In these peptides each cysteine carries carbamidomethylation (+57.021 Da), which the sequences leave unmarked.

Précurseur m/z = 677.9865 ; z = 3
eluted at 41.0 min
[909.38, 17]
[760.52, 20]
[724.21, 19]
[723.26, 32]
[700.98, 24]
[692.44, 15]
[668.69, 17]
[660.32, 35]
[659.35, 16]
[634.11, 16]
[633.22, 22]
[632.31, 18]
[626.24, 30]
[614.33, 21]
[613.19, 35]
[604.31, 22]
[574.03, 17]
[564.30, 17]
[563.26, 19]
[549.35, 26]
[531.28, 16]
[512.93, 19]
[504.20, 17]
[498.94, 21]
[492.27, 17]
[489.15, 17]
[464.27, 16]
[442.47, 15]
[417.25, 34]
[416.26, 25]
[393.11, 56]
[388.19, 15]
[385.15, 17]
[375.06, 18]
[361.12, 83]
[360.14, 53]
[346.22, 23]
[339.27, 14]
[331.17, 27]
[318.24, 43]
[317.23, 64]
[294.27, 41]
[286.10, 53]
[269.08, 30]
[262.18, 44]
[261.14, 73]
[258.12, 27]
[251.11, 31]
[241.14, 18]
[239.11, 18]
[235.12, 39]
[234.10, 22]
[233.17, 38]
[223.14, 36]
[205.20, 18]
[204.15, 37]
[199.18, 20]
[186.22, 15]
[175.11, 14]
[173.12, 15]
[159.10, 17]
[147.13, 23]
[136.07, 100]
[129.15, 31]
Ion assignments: 331.17 -> y3 | 388.19 -> y4 | 489.15 -> y5 | 626.24 -> y6 | 723.26 -> y7 | 909.38 -> y8 | 700.98 -> y13++ | 251.11 -> b2 | 632.31 -> b5 | 512.93 -> b9++ | 346.22 -> b3-H2O | 223.14 -> a2 | 136.07 -> Y immonium | 159.10 -> W immonium | 724.21 -> y7 isotope
Matches: {"YSIMHPGTHVWPHTGPTN": 0.99}
Molecular formula: C92H130N26O25S; Calculated monoisotopic mass: 2030.9421 Da; Precursor error: -2.2 ppm; Intensity explained: 23%; Backbone bonds with an ion: 9 of 17; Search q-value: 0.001; Protein: Aspartyl/asparaginyl beta-hydroxylase (ASPH, Q12797); Species: Homo sapiens; Cleavage: one end was not made by the enzyme

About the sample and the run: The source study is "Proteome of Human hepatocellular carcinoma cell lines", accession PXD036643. The sample was prepared from Homo sapiens. Sample conditions: run type: fraction series; strain: HCCLM3; material: cultured cells; health: hepatocellular carcinoma; medium: DMEM with 10% fetal bovine serum; extract: whole-cell lysate tryptic peptides, high-pH reversed-phase fractionated; fraction: 6. Cleavage enzyme: trypsin. The spectra come from Q Exactive HF, and fragmentation was by HCD. The fragment scans are low resolution (about ±0.5 m/z).